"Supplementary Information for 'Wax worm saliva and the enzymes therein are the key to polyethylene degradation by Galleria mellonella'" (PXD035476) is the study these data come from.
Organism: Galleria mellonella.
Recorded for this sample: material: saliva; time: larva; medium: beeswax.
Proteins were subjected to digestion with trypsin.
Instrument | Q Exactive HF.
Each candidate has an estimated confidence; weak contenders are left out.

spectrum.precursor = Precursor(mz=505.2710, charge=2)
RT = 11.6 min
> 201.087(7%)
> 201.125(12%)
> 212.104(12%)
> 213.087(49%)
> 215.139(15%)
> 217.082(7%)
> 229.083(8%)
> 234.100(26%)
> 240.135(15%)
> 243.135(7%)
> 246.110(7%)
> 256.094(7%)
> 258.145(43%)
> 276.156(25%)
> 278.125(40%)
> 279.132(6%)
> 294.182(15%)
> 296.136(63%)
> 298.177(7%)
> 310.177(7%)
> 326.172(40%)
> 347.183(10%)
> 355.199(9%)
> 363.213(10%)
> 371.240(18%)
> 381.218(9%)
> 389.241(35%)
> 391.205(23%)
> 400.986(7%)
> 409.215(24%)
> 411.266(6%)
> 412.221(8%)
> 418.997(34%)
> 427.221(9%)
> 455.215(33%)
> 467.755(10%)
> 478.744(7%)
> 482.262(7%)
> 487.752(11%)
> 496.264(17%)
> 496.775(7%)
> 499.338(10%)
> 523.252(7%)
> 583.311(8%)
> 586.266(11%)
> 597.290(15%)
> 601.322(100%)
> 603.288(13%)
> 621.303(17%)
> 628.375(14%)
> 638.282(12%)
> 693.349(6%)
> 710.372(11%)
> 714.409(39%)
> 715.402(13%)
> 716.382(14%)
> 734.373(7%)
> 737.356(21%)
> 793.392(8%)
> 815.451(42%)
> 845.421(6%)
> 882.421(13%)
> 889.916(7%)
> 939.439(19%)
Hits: {"GHTLPDIEK": 0.99}
Monoisotopic mass: 1008.5240 Da
Matched intensity: 60%
Order taken from the database: G1-H2, P5-D6, E8-K9
Assignments:
> 201.087(7%) = unknown
> 201.125(12%) = unknown
> 212.104(12%) = unknown
> 213.087(49%) = int(PD)
> 215.139(15%) = int(TL)
> 217.082(7%) = unknown
> 229.083(8%) = unknown
> 234.100(26%) = unknown
> 240.135(15%) = unknown
> 243.135(7%) = int(IE)
> 246.110(7%) = unknown
> 256.094(7%) = unknown
> 258.145(43%) = y2-H2O+
> 276.156(25%) = y2+
> 278.125(40%) = b3-H2O+
> 279.132(6%) = unknown
> 294.182(15%) = unknown
> 296.136(63%) = b3+
> 298.177(7%) = unknown
> 310.177(7%) = unknown
> 326.172(40%) = int(LPD)
> 347.183(10%) = unknown
> 355.199(9%) = unknown
> 363.213(10%) = unknown
> 371.240(18%) = unknown
> 381.218(9%) = unknown
> 389.241(35%) = y3+
> 391.205(23%) = b4-H2O+
> 400.986(7%) = unknown
> 409.215(24%) = b4+
> 411.266(6%) = unknown
> 412.221(8%) = unknown
> 418.997(34%) = unknown
> 427.221(9%) = int(TLPD)
> 455.215(33%) = int(PDIE)
> 467.755(10%) = y8-H2O++
> 478.744(7%) = unknown
> 482.262(7%) = unknown
> 487.752(11%) = unknown
> 496.264(17%) = prec-H2O++
> 496.775(7%) = unknown
> 499.338(10%) = unknown
> 523.252(7%) = unknown
> 583.311(8%) = y5-H2O+
> 586.266(11%) = unknown
> 597.290(15%) = unknown
> 601.322(100%) = y5+
> 603.288(13%) = b6-H2O+
> 621.303(17%) = b6+
> 628.375(14%) = unknown
> 638.282(12%) = unknown
> 693.349(6%) = unknown
> 710.372(11%) = unknown
> 714.409(39%) = y6+
> 715.402(13%) = unknown
> 716.382(14%) = b7-H2O+
> 734.373(7%) = unknown
> 737.356(21%) = unknown
> 793.392(8%) = unknown
> 815.451(42%) = y7+
> 845.421(6%) = b8-H2O+
> 882.421(13%) = unknown
> 889.916(7%) = unknown
> 939.439(19%) = unknown